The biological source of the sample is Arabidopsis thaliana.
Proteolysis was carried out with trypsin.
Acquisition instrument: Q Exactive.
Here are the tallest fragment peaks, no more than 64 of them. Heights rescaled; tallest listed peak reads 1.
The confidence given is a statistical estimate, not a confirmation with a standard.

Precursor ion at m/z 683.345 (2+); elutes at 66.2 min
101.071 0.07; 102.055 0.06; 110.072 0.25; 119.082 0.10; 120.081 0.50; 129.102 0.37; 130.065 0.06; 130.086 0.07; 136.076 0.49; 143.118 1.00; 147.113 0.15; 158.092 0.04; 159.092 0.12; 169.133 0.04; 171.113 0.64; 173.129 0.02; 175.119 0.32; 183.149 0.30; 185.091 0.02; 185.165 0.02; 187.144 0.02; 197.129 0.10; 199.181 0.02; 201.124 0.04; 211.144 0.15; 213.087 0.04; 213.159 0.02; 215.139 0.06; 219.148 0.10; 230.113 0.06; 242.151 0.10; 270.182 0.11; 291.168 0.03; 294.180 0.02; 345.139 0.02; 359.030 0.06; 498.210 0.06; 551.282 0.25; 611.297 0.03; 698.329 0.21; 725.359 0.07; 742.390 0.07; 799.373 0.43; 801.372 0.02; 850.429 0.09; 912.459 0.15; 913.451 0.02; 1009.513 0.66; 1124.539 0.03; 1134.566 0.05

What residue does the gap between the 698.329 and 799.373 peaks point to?
A difference of 101.044 is observed; it matches threonine (T), residue mass 101.048.

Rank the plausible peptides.
GLADPLTSLYC[Carbamidomethyl]R
Reliability: confident

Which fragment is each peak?
136.08  immonium Y
143.12  a2
158.09  y1-NH3
171.11  b2
173.13  int SL-CO
175.12  y1
183.15  int PL-CO
185.09  int DP-CO
187.14  int LT-CO
197.13  int LT-H2O
201.12  int SL
211.14  int PL
213.09  int DP
215.14  int LT
242.15  b3
498.21  y3
611.30  y4
698.33  y5
799.37  y6
912.46  y7
1009.51  y8
1124.54  y9

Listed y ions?
y1, y3, y4, y5, y6, y7, y8 and y9.

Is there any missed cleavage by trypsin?
No, none.

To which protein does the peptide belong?
Uncharacterized protein F4M15.4 (F4M15.4, Q9C6T6), residues 308 to 319 (shared; other genes: 4).